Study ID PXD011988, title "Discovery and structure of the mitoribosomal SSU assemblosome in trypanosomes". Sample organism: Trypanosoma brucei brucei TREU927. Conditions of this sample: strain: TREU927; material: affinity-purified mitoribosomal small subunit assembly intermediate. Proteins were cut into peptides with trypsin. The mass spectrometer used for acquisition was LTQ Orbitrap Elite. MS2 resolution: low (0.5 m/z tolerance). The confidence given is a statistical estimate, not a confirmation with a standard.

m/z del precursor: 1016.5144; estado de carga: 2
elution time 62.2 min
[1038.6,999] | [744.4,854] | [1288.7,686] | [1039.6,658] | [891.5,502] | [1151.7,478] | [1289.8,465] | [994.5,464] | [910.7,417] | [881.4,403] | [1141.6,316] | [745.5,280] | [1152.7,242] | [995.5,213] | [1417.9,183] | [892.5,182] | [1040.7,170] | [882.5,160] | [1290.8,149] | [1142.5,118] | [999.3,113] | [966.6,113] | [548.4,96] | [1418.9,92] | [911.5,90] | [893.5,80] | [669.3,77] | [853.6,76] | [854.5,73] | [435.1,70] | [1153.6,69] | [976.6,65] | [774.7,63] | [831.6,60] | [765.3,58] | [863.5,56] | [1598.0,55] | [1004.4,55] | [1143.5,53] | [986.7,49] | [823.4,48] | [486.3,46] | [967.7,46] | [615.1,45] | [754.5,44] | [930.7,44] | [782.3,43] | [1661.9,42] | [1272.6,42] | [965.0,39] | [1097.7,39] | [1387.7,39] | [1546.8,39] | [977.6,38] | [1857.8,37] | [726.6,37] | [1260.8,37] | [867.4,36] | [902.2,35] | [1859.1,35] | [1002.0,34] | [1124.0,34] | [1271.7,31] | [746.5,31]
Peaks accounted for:
435.1,y3 +MER
548.4,y4 +L
891.5,y7 +FPV
1038.6,y8 +F
1151.7,y9 +I
1288.7,y10 +H
1417.9,y11 +E
1546.8,y12 +E
1661.9,y13 +D
831.6,y13(2+)
910.7,y15(2+) +SA
486.3,b5
881.4,b8 +EEH
994.5,b9 +I
1141.6,b10 +F
1857.8,b16
1271.7,y10-17
863.5,b8-18
976.6,b9-18
966.6,a9
744.4,y6 or b7
882.5,b8 isotope
892.5,y7 isotope
977.6,b9-18 isotope
995.5,b9 isotope
1039.6,y8 isotope
1142.5,b10 isotope
1152.7,y9 isotope
1289.8,y10 isotope
1418.9,y11 isotope
Best candidate: LVSADEEHIFFPVLMER (high, 99%)
Elemental formula: C93H142N22O27S
Share of listed intensity explained: 79%
Cleavages seen: 11 of 16
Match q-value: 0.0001
Order not fixed by the main ion series: L1-V2, S3-A4, F11-V13, M15-E16